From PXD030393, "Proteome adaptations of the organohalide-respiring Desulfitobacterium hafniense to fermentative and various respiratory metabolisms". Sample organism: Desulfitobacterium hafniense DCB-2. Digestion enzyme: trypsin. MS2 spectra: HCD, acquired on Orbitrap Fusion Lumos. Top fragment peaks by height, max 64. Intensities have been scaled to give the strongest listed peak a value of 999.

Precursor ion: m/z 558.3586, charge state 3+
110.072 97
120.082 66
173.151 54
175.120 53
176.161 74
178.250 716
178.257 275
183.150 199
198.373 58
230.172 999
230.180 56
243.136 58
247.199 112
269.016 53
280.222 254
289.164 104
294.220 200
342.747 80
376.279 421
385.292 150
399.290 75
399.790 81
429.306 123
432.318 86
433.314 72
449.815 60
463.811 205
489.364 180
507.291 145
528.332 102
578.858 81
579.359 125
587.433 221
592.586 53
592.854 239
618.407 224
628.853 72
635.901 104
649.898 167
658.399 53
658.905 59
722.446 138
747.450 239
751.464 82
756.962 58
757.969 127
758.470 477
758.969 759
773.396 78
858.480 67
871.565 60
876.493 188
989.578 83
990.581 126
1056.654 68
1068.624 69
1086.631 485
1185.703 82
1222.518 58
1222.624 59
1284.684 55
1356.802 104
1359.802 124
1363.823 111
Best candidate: [+229.1629]-K[+229.1629]PIEEELK[+229.1629] [very high, 99%]
PTMs: a TMT 6/10/11-plex tag on the N-terminus, a TMT 6/10/11-plex tag on K1 and a TMT 6/10/11-plex tag on K8
Monoisotopic mass: 1672.0380 Da
Bond coverage: 7 of 7
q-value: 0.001
Protein: DNA polymerase III PolC-type (polC, B8FYI4)
Location: 78-85
Stretches of unproven order: none
Matched peaks:
230.172	intact tag
294.220	b(1)++
342.747	b(2)++
376.279	y(1)
399.290	b(3)++
463.811	b(4)++
489.364	y(2)
528.332	b(5)++
587.433	b(1)
592.854	b(6)++
618.407	y(3)
747.450	y(4)
858.480	y(5)-H2O
876.493	y(5)
989.578	y(6)
1068.624	y(7)-H2O
1086.631	y(7)